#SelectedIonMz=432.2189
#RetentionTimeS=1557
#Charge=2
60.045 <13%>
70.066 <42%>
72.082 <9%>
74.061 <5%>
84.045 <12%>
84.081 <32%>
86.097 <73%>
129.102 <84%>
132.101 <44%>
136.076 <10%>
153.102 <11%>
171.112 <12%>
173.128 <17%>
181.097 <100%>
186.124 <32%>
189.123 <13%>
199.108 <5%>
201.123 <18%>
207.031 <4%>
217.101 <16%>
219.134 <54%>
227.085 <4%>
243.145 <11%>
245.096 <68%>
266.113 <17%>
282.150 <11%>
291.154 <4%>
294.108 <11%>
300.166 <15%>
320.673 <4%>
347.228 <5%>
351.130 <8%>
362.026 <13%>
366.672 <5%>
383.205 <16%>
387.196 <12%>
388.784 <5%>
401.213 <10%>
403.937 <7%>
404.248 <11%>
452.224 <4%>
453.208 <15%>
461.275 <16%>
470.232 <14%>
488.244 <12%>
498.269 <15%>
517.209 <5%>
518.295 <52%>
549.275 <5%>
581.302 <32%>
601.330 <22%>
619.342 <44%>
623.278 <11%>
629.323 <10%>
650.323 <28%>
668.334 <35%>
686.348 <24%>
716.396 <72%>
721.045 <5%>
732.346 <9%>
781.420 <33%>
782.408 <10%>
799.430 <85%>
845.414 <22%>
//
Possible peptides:
#1 M[+15.9949]PTGGGKSL | 99%
Elemental formula: C35H62N10O13S
Calculated monoisotopic mass: 862.4219 Da
Mass error: +1.6 ppm
Share of listed intensity explained: 58%
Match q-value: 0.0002
Precursor neutral mass: 862.423 Da
Order not shown by the fragments: none
Peaks accounted for:
ion	m/z
y1	132.101
y2	219.134
y3	347.228
y4	404.248
y5	461.275
y6	518.295
y7	619.342
y8	716.396
b2	245.096
b6	517.209
b8	732.346
b8²⁺	366.672
y2-H2O	201.123
y7-H2O	601.330
b2-CH4SO	181.097
b2-H2O	227.085
b6-CH4SO	453.208
b7-CH4SO	581.302
b8-CH4SO	668.334
a2	217.101
internal GGK	243.145
internal GGGK	300.166
internal PTGGGK	498.269
Imm-S	60.045
Imm-P	70.066
Imm-T	74.061
Imm-K-NH3	84.081
Imm-L/I	86.097

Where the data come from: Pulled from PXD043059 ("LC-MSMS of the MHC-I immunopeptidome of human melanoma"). The sample analysed here came from Homo sapiens. Conditions of this sample: extract: MHC class I immunoprecipitated peptides. Peptides analyzed as is, no protease digest. Acquisition instrument: orbitrap.